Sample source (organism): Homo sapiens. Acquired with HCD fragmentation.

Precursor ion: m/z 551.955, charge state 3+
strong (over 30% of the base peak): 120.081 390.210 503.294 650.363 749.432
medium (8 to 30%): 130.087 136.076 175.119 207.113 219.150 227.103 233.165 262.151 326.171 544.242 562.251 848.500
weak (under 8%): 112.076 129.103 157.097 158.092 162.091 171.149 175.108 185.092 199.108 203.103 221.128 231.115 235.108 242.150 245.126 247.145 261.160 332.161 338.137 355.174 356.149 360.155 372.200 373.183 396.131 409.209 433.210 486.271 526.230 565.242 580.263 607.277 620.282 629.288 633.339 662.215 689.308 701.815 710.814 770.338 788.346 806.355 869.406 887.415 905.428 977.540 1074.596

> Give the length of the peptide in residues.
14 residues in total.

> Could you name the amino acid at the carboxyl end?
R, that is, arginine.

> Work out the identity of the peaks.
120.081: imm. F
158.092: y1-NH3
175.108: a2
175.119: y1
185.092: b2-H2O
199.108: int(EP-CO)
203.103: b2
219.150: int(VF-CO)
227.103: int(EP)
233.165: int(FL-CO)
242.150: int(LQ)
245.126: y2-NH3
247.145: int(VF)
261.160: int(FL)
262.151: y2
326.171: int(PEV)
332.161: b3-H2O
372.200: y3-H2O
373.183: y3-NH3
390.210: y3
433.210: b4-H2O
486.271: y4-NH3
503.294: y4
562.251: b5-H2O
580.263: b5
633.339: y5-NH3
650.363: y5
749.432: y6
788.346: b7-H2O
806.355: b7
848.500: y7
887.415: b8-H2O
905.428: b8
977.540: y8
1074.596: y9

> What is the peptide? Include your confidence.
TTFTEPEVVFLQSR - confident

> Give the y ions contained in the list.
y1, y2, y3, y4, y5, y6, y7, y8 and y9.

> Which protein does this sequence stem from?
Arf-GAP domain and FG repeat-containing protein 2 (AGFG2, O95081), residues 89 to 102.

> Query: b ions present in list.
b2, b5, b7 and b8.

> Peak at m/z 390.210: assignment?
That's y3 at m/z 390.210, in other words the last 3 residues (QSR), charge 1+.